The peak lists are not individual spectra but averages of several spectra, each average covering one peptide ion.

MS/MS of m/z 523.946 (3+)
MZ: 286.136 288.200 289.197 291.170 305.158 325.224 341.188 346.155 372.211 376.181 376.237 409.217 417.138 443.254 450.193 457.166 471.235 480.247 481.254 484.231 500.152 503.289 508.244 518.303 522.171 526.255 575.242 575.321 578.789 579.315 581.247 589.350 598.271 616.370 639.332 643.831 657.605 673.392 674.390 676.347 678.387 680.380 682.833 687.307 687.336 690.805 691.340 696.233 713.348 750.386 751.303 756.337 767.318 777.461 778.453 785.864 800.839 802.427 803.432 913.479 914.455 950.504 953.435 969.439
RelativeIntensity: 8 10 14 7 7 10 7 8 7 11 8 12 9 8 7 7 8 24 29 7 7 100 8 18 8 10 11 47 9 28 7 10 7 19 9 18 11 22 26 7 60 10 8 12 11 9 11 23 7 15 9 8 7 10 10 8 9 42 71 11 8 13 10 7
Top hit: AVNPSGIEEGLQSLR
Confidence: high
Mods: none
Molecular formula: C66H112N20O24
Monoisotopic mass: 1568.8158 Da
Bonds covered: 7 of 14
Peak assignments:
503.289	y4
802.427	y7
673.392	y6
616.370	y5
691.340	y13-H2O^2
288.200	y2
526.255	b6
639.332	b7
508.244	b6-H2O
914.455	y8-NH3
484.231	internal-PSGIE

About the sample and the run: Taxon: Zea mays. Peptides were fragmented with CID.